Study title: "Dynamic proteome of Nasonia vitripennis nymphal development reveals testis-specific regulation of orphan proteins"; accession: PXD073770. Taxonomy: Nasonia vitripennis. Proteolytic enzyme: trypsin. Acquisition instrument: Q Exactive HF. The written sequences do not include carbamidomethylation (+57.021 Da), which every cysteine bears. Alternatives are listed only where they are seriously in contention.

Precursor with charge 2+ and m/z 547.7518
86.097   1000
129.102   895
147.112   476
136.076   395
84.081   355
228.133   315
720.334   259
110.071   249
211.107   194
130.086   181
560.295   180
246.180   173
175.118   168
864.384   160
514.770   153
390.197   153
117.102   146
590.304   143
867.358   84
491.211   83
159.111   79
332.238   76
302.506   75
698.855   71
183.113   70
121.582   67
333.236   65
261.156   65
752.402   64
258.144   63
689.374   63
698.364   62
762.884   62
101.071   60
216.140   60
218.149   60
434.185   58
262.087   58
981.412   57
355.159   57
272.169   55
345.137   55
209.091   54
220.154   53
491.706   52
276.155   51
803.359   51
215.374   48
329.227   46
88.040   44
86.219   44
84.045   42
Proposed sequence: INM(ox)CGINEK (99%)
Modifications: oxidation on M3 | Monoisotopic mass: 1093.4896 Da | Precursor error: -0.5 ppm | Bonds covered: 7 of 8 | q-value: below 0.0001 | From protein: Aspartate aminotransferase (100120655, A0A7M7HB28) | Residues: 381-389 | Precursor neutral mass: 1093.489 Da | Residues the ladder does not order: G5-I6
Peak annotations: y1 (147.112), y2 (276.155), y3 (390.197), y5 (560.295), y6 (720.334), y7 (867.358), y7(2+) (434.185), y8 (981.412), y8(2+) (491.211), b2 (228.133), y1-H2O (129.102), y1-NH3 (130.086), y2-H2O (258.144), b2-NH3 (211.107), int(NM(ox)) (262.087), immonium E-H2O (84.045), immonium K-NH3 (84.081), immonium L/I (86.097)